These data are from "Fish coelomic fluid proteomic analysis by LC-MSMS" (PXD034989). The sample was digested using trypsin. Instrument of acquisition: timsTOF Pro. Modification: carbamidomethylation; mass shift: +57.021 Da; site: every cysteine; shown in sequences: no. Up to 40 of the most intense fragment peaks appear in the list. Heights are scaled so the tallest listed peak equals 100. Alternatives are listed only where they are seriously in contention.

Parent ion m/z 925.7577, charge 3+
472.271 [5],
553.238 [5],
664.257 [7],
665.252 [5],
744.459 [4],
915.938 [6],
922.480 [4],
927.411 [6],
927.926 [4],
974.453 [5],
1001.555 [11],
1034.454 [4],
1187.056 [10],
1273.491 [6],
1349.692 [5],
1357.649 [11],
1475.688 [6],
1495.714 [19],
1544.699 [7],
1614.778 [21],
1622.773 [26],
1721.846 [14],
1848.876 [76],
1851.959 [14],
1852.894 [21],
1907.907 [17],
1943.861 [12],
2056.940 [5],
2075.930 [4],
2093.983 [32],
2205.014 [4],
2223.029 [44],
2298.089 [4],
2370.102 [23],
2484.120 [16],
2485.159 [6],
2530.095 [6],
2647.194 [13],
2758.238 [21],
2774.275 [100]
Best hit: GAYNFEWWVGAHGDNSHASCAVLVK
Assignment confidence: 90%
Calculated mass: 2774.2660 Da; Error: -5.3 ppm; Share of listed intensity explained: 35%; Bonds covered: 10 of 24; From protein: Complement C1q-like protein 4 (A0A8D0APD4); Protein positions: 150-174; Neutral mass: 2774.251 Da; Stretches of unproven order: G1-A2, G10-H12, G13-L23, V24-K25
Fragment ions:
y13: 1357.65
y16: 1622.77
y17: 1721.85
y18: 1907.91
y19: 2093.98
y20: 2223.03
y21: 2370.10
y22: 2484.12
y23: 2647.19
b5: 553.24
b23: 2530.10
y20-H2O: 2205.01
b6-NH3: 665.25